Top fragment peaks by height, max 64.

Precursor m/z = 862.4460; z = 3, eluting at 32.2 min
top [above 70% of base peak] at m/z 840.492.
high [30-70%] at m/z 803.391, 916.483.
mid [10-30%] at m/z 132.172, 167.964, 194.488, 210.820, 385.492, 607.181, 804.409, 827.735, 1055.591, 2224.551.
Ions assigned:
803.391 → y(7)
840.492 → b(7)
916.483 → y(8)
Plausible peptides:
#1 RVLQTEIPELM[+15.9949]DVEIGDQIQSR (60%)

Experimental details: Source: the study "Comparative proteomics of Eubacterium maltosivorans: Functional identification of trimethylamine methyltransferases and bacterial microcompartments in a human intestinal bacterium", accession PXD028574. The sample analysed here came from Eubacterium maltosivorans. Sample conditions: material: cells; medium: basal medium with 2.5 g/L peptone and 2.5 g/L yeast extract; treatment: betaine; dose: 20 mM; time: late exponential phase. Digested with trypsin. Setup: Orbitrap Exploris 480, HCD.